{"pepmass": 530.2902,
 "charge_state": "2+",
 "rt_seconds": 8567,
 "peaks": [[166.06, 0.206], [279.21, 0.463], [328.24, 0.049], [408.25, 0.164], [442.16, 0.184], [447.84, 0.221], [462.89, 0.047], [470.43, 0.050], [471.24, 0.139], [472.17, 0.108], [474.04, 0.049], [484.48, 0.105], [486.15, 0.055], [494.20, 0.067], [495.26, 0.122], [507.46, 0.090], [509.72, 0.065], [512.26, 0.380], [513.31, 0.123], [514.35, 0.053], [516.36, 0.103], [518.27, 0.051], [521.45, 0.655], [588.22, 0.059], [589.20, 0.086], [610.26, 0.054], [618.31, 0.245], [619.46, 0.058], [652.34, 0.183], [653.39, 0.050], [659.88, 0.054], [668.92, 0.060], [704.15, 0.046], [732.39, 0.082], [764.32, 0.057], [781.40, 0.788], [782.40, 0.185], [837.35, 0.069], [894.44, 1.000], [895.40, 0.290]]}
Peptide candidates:
* VVENPLELF	99%
PTMs: none | Elemental formula: C50H78N10O15 | Calculated monoisotopic mass: 1058.5648 Da | Explained intensity: 67% | Source protein: Protocadherin gamma-C3 (PCDHGC3, Q9UN70) | Position in protein: 111-119 | Protein's organism: Homo sapiens | Measured neutral mass: 1058.566 Da | Order taken from the database: V1-E3, P5-L6
Peaks accounted for: 166.06 is y1 +F, 279.21 is y2 +L, 408.25 is y3 +E, 618.31 is y5 +PL, 732.39 is y6 +N, 328.24 is b3 +VVE, 442.16 is b4 +N, 652.34 is b6 +PL, 781.40 is b7 +E, 894.44 is b8 +L, 764.32 is b7-NH3, 521.45 is precursor-H2O²⁺, 619.46 is y5+i, 653.39 is b6+i, 782.40 is b7+i, 895.40 is b8+i

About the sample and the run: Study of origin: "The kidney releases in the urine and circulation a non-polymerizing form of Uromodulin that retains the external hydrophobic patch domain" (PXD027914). Origin (species): Homo sapiens. Recorded for this sample: method: Orbitrap Fusion Lumos, chymotrypsin digest, CID. Protease used: chymotrypsin. Fragmentation type: CID. Fragment m/z values are accurate only to about 0.5.